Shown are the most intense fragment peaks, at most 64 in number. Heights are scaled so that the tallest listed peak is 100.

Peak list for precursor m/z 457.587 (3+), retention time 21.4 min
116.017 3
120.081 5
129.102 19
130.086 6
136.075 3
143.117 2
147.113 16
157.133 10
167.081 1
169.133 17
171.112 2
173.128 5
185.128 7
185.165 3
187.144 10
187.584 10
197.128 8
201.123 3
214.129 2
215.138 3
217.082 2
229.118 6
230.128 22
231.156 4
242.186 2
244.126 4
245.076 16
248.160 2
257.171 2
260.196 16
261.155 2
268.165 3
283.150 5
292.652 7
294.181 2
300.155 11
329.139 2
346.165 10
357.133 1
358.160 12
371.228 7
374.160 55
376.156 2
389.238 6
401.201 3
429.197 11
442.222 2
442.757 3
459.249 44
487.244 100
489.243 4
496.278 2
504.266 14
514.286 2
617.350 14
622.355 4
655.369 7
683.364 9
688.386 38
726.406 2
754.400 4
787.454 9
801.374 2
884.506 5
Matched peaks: 147.11 = y1; 260.20 = y2; 389.24 = y3; 504.27 = y4; 617.35 = y5; 688.39 = y6; 787.45 = y7; 884.51 = y8; 442.76 = y8++; 214.13 = b2; 374.16 = b3; 187.58 = b3++; 487.24 = b4; 244.13 = b4++; 292.65 = b5++; 683.36 = b6; 754.40 = b7; 129.10 = y1-H2O; 130.09 = y1-NH3; 242.19 = y2-H2O; 371.23 = y3-H2O; 357.13 = b3-NH3; 346.17 = a3; 459.25 = a4; 655.37 = a6; 726.41 = a7; 143.12 = internal VA-CO; 157.13 = internal AL-CO; 169.13 = internal PV-CO; 171.11 = internal VA; 185.13 = internal AL; 197.13 = internal PV; 201.12 = internal LD-CO; 217.08 = internal DE-CO; 229.12 = internal LD; 245.08 = internal DE; 268.17 = internal PVA; 300.16 = internal ALD; 358.16 = internal LDE; 429.20 = internal ALDE; 496.28 = internal PVALD
Sequence: RGC[+57.0215]LPVALDELK
Probability correct: 0.99
Modifications: carbamidomethylation on C3; Theoretical neutral mass: 1369.7388 Da; Intensity explained: 85%; Source protein: Aldehyde-alcohol dehydrogenase (Cthe_0423, A3DCI2); Location: 470-481; Protein's organism: Acetivibrio thermocellus; Neutral mass: 1369.739 Da; Stretches of unproven order: R1-G2

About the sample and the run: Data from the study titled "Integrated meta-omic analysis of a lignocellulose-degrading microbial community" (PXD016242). The protease used was trypsin. The fragmentation method was HCD, and the measurements were made on Q Exactive.